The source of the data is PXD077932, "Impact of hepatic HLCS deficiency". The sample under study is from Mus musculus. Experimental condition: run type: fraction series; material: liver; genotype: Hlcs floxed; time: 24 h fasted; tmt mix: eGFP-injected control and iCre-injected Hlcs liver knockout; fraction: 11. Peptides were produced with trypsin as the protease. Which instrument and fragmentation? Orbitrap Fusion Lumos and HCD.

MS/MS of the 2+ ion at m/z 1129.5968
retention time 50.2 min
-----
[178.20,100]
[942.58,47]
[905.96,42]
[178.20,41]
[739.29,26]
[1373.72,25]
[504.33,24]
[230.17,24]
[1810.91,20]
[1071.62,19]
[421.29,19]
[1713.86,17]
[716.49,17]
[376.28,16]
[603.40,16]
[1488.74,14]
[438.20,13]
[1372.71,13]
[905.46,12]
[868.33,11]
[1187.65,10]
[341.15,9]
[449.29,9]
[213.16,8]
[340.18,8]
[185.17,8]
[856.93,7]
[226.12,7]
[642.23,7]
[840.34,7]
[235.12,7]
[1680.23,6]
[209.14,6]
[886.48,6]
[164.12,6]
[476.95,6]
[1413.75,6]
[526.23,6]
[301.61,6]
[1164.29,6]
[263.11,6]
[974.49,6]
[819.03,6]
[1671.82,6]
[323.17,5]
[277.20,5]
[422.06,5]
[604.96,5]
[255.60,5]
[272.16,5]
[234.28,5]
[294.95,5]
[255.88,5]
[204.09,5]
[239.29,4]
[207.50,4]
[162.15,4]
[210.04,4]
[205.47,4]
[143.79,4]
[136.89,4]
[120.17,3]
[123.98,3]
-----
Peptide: VLVHPPQDGEDEPELVQK[+229.1629]
Certainty: 99%
Competing matches: nothing close
Formula: C97[13C]4H161N24[15N]O33; Monoisotopic mass: 2257.1793 Da; Precursor mass error: -0.1 ppm; Bonds covered: 10 of 17; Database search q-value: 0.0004; Species: Mus musculus; Neutral mass: 2257.179 Da; Order not shown by the fragments: V1-L2, V3-H4, P6-D8, G9-D11, P13-E14
Fragment matches: [(185.17, "a2"), (213.16, "b2"), (230.17, "intact tag"), (323.17, "PPQ internal"), (340.18, "PEL internal"), (341.15, "PQD internal"), (376.28, "y1"), (421.29, "a4"), (438.20, "PPQD internal"), (449.29, "b4"), (504.33, "y2"), (603.40, "y3"), (642.23, "PQDGED internal"), (716.49, "y4"), (856.93, "y13^2+"), (886.48, "b8"), (905.46, "y14^2+"), (942.58, "y6"), (1071.62, "y7"), (1372.71, "y10")]